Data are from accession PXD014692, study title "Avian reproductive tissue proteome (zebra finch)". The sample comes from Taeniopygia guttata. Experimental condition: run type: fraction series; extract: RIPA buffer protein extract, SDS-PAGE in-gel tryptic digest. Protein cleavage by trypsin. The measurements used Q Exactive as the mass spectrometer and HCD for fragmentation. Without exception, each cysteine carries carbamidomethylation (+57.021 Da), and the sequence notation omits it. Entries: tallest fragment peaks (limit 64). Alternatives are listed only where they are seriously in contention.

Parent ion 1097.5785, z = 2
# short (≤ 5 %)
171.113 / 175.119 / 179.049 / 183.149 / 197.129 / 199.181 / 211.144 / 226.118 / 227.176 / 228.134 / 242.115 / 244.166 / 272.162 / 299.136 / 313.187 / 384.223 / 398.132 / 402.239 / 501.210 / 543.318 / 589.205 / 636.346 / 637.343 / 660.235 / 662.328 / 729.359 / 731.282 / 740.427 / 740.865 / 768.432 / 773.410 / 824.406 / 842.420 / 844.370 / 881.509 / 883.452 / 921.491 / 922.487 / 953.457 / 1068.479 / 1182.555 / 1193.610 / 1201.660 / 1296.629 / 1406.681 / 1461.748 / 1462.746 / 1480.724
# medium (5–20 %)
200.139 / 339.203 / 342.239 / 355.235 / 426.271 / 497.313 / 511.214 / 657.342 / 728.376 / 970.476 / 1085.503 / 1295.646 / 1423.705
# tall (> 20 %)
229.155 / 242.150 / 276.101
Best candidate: LQIAACANQDPLQGTTGLIPL [0.99]
Calculated mass: 2193.1464 Da
Precursor mass error: -1.8 ppm
Share of listed intensity explained: 63%
Bonds covered: 15 of 20
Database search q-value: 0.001
Cleavage: one end was not made by the enzyme
Marked peaks: 171.113 (int(GL)) | 199.181 (int(LI-CO)) | 211.144 (y2-H2O+) | 227.176 (int(LI)) | 229.155 (y2+) | 242.150 (b2+) | 272.162 (int(TGL)) | 313.187 (int(QIA)) | 339.203 (int(PLQ)) | 342.239 (y3+) | 355.235 (b3+) | 384.223 (int(QIAA)) | 426.271 (b4+) | 497.313 (b5+) | 657.342 (b6+) | 728.376 (b7+) | 824.406 (b8-H2O+) | 842.420 (b8+) | 881.509 (y9-H2O+) | 953.457 (b9-NH3+) | 970.476 (b9+) | 1068.479 (b10-NH3+) | 1085.503 (b10+) | 1182.555 (b11+) | 1295.646 (b12+) | 1406.681 (b13-NH3+) | 1423.705 (b13+) | 1480.724 (b14+)